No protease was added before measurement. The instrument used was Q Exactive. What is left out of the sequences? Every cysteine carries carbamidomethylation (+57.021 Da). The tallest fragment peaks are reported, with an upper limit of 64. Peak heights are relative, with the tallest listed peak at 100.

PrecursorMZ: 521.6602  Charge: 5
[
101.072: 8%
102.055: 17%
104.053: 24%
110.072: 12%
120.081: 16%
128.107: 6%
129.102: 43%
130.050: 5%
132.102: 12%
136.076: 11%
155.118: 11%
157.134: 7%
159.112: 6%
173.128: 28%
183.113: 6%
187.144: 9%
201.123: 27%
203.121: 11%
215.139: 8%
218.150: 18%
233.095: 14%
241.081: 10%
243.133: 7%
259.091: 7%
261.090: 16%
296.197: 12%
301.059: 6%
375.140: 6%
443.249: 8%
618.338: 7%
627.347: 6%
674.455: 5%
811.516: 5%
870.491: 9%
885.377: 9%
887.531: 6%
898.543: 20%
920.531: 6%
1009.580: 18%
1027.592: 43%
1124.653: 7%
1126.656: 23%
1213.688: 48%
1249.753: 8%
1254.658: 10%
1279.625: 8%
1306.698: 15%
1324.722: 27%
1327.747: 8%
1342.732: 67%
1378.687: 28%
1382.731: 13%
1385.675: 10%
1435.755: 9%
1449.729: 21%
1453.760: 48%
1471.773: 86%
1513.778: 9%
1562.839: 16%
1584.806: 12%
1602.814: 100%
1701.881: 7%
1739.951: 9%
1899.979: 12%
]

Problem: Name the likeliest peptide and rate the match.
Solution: VTIEEDDTVMEESVESHSKKIKA - secure, 99%

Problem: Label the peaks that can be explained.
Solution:
ion	m/z
immonium E	102.06
immonium M	104.05
immonium H	110.07
a2	173.13
b2-18	183.11
int TI-28	187.14
b2	201.12
int TI	215.14
y2	218.15
int ME-28	233.10
int EE-18	241.08
int IE	243.13
int EE	259.09
int ME	261.09
b3-18	296.20
b4	443.25
y6	674.46
y7	811.52
b8-18	885.38
y8	898.54
y9-18	1009.58
y9	1027.59
y10	1126.66
y11	1213.69
y12-18	1324.72
y12	1342.73
y13-18	1453.76
y13	1471.77
y14-18	1584.81
y14	1602.81
y15	1701.88

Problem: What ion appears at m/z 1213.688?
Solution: The annotation at m/z 1213.688 is y11, which stands for the last 11 residues (SVESHSKKIKA), charge 1+.

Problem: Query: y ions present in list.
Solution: y2, y6, y7, y8, y9, y10, y11, y12, y13, y14 and y15.

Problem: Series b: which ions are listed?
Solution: b2 and b4.